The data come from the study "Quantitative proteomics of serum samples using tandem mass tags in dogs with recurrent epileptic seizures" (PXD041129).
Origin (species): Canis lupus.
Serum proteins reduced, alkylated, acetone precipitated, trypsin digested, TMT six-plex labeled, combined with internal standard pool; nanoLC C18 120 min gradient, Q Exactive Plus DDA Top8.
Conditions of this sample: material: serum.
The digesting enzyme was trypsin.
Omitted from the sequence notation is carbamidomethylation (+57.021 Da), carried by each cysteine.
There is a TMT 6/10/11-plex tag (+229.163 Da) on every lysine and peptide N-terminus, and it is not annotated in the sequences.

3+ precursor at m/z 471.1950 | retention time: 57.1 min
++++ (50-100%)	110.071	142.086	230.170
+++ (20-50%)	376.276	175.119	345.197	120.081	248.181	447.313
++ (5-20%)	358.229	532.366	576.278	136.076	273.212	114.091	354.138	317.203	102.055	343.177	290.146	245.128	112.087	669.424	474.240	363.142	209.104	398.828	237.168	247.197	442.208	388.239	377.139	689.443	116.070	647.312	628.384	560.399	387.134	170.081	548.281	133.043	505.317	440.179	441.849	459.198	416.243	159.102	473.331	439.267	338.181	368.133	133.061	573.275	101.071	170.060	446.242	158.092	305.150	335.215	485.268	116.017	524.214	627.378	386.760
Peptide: no reliable match
Measured neutral mass: 1410.563 Da